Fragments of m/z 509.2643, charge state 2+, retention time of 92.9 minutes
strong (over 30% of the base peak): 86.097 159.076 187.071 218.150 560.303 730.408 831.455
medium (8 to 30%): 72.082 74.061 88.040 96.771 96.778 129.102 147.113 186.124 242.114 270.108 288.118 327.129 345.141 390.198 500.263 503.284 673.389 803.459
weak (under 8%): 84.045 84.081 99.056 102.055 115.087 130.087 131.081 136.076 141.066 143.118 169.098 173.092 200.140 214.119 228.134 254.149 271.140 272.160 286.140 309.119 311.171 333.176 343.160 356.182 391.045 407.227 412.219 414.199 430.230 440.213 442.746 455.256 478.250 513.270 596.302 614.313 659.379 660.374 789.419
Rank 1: N[Deamidated]ATGLGLGDAK (confident, 99%)
Molecular formula: C42H72N12O17; Error: +0.2 ppm; Intensity explained: 78%; Backbone bonds with an ion: 9 of 10; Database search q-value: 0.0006; Neutral mass: 1016.514 Da; Order not shown by the fragments: N1-A2
Annotated peaks:
  147.113 y1
  218.150 y2
  333.176 y3
  390.198 y4
  503.284 y5
  560.303 y6
  673.389 y7
  730.408 y8
  831.455 y9
  187.071 b2
  288.118 b3
  345.141 b4
  129.102 y1-18
  130.087 y1-17
  200.140 y2-18
  407.227 y9-18^2+
  442.746 y10-18^2+
  270.108 b3-18
  327.129 b4-18
  440.213 b5-18
  88.040 a1
  159.076 a2
  500.263 precursor-18^2+
  173.092 int AT
  228.134 int GLG
  254.149 int TGL-18
  272.160 int TGL
  286.140 int LGD
  343.160 int GLGD
  74.061 Imm-T
  84.081 Imm-K-17
  86.097 Imm-L/I

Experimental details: Sample conditions: organism: Synechococcus; treatment: cyanophage infection. Cleaved with trypsin. Acquisition details: instrument Q Exactive, fragmentation HCD.